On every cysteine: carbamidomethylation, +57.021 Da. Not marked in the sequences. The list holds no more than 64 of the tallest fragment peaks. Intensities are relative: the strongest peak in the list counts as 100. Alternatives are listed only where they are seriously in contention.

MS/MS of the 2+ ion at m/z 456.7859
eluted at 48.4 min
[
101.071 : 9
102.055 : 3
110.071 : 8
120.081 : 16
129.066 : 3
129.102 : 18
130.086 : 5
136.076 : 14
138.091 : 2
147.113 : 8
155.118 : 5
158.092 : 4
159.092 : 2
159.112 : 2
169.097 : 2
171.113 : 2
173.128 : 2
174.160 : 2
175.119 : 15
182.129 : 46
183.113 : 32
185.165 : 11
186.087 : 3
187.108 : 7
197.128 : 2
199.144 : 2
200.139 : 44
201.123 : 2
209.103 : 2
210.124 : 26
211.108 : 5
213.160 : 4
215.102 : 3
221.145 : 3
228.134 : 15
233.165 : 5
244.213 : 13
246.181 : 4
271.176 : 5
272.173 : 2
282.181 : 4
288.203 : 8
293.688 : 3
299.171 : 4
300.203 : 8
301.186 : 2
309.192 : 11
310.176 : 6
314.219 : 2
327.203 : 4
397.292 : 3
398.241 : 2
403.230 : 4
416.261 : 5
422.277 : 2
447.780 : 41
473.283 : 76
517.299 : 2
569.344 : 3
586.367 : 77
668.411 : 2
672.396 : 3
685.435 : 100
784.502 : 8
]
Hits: {"QVVLGQLR": 0.99}
Mods: none | Monoisotopic mass: 911.5553 Da | Bonds covered: 7 of 7 | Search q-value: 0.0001 | Precursor neutral mass: 911.557 Da
Ion assignments:
101.071 a1
158.092 y1-NH3
171.113 internal LG
175.119 y1
185.165 internal VL-CO
186.087 internal GQ
199.144 internal VV
200.139 a2
210.124 b2-H2O
211.108 b2-NH3
213.160 internal VL
228.134 b2
271.176 y2-NH3
288.203 y2
293.688 y5 2+
299.171 internal LGQ
309.192 b3-H2O
310.176 b3-NH3
327.203 b3
398.241 internal VLGQ
416.261 y3
422.277 b4-H2O
447.780 prec-H2O 2+
473.283 y4
569.344 y5-NH3
586.367 y5
668.411 y6-NH3
685.435 y6
784.502 y7

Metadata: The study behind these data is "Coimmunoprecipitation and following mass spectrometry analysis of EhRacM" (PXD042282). Material from Entamoeba histolytica HM-1:IMSS was analysed. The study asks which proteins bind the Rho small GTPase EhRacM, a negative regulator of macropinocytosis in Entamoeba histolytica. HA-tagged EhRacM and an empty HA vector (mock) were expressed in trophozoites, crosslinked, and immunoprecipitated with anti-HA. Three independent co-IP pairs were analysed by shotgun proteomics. Sample conditions: strain: HM-1:IMSS; material: trophozoites; genotype: HA-EhRacM overexpression; treatment: DSP crosslinking; medium: BIS medium; extract: anti-HA co-immunoprecipitation eluate. Cleaved with trypsin. The instrument was Orbitrap Fusion Lumos.